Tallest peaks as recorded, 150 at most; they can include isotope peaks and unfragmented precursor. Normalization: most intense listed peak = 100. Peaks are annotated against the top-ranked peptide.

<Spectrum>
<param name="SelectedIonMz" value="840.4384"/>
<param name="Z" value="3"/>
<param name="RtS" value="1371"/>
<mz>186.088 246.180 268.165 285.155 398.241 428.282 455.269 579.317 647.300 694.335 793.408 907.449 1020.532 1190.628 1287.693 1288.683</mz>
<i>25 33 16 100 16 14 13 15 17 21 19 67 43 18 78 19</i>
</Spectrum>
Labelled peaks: 246.180 -> y2 +VK, 579.317 -> y5 +FAD, 694.335 -> y6 +D, 793.408 -> y7 +V, 907.449 -> y8 +N, 1020.532 -> y9 +I, 1190.628 -> y11 +GL, 1287.693 -> y12 +P, 186.088 -> b2 +NA, 285.155 -> b3 +V, 398.241 -> b4 +L, 455.269 -> b5 +G, 268.165 -> PGL internal
Leading candidate: NAVLGITDM(+15.99)ITSPGLINVDFADVK, secure
Molecular formula: C111H183N27O37S
Error: -2.2 ppm
Backbone bonds with an ion: 12 of 23
Order not fixed by the main ion series: N1-A2, I6-S12, G14-L15, F20-D22, V23-K24

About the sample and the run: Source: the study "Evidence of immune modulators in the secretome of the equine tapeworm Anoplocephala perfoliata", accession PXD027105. Conditions of this sample: organism: Anoplocephala perfoliata; material: excretory-secretory products (culture supernatant of adult worms); medium: supplemented DMEM; time: 5 h in vitro maintenance. Digestion of the proteins employed trypsin. Instrument: Q Exactive HF.